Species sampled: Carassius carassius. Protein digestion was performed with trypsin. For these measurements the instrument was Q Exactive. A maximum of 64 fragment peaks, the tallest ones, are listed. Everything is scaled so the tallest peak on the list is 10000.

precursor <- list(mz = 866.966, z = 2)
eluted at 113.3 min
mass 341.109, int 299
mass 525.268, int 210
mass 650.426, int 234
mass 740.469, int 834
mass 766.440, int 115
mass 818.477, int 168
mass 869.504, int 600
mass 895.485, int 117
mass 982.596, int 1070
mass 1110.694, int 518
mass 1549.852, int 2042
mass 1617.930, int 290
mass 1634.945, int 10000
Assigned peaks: 740.469 y6; 869.504 y7; 982.596 y8; 1110.694 y9; 525.268 b5-H3PO4; 766.440 b7-H3PO4; 895.485 b8-H3PO4
Ranking: {"IS[Phospho]QDVKLEPEILLR": "high, 90%"}
PTMs: phosphorylation on S2 | Formula: C74H130N19O26P | Calculated monoisotopic mass: 1731.9172 Da | Explained intensity: 21% | Precursor neutral mass: 1731.917 Da | Specificity: one end was not made by the enzyme | Order not fixed by the main ion series: I1-V5, P9-R14